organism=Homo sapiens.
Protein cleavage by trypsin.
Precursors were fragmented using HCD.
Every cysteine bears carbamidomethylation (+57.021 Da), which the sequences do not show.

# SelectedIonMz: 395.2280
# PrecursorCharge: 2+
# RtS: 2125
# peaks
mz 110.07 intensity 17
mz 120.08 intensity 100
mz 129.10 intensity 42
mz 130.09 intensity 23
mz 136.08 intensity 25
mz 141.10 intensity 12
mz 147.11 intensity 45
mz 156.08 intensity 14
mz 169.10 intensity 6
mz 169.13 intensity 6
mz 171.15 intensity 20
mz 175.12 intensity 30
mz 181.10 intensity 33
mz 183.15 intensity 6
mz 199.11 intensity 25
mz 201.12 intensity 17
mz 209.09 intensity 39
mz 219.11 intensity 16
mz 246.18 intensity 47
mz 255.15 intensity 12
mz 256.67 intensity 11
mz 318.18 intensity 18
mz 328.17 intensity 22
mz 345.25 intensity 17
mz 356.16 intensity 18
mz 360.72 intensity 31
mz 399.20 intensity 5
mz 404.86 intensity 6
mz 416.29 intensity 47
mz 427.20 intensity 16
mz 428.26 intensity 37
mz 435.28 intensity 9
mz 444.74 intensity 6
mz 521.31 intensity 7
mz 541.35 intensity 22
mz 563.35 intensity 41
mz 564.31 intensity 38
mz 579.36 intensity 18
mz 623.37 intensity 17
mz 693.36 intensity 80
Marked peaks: 147.11 [y1 +K], 246.18 [y2 +V], 345.25 [y3 +V], 416.29 [y4 +A], 563.35 [y5 +F], 129.10 [y1-H2O], 130.09 [y1-NH3], 209.09 [b2-H2O], 356.16 [b3-H2O], 427.20 [b4-H2O], 199.11 [a2], 219.11 [int. FA], 318.18 [int. FAV], 120.08 [immonium F]
Suggested sequence: EPFAVVK (prob. 99%)
PTMs: none
Molecular formula: C38H60N8O10
Theoretical neutral mass: 788.4432 Da
Precursor error: -2.3 ppm
Intensity explained: 49%
Bond coverage: 5 of 6
From protein: Activating molecule in BECN1-regulated autophagy protein 1 (AMBRA1, Q9C0C7)
Residues: 169-175
Protein's organism: Homo sapiens
Measured neutral mass: 788.441 Da